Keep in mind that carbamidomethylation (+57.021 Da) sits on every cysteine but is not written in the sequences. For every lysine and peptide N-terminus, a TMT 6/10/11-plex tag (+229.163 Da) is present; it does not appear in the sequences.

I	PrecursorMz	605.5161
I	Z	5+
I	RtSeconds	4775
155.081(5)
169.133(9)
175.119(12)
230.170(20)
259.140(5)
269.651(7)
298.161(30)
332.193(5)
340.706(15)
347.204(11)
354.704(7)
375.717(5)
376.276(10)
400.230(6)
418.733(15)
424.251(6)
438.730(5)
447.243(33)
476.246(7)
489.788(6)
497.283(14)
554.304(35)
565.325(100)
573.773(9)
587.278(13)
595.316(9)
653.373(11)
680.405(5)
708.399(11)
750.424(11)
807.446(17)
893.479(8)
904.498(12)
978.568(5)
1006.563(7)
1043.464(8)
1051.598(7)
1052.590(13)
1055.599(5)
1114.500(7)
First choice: GHNGLQGLP[Oxidation]GLAGHHGDQGAPGPVGPAGPR - about even
Neutral mass: 3022.544 Da
Peak assignments: 155.081 is int(PG) | 175.119 is y1 | 230.170 is tag ion | 269.651 is b3^2 | 298.161 is b4^2 | 354.704 is b5^2 | 375.717 is y8^2 | 400.230 is y4 | 418.733 is b6^2 | 424.251 is b2 | 438.730 is b7-NH3^2 | 447.243 is b7^2 | 497.283 is y5 | 554.304 is y6 | 595.316 is b4 | 653.373 is y7 | 680.405 is a5 | 708.399 is b5 | 750.424 is y8 | 807.446 is y9 | 893.479 is b7 | 904.498 is y10 | 978.568 is a8 | 1006.563 is b8

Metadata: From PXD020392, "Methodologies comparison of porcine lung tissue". Source organism: Sus scrofa domesticus. Recorded for this sample: material: lung tissue; tmt mix: control and hydrogen sulfide inhalation lung samples; fraction: fraction 4. Proteins were cut into peptides with trypsin. Fragment spectra were generated by HCD and measured on Orbitrap Fusion Lumos.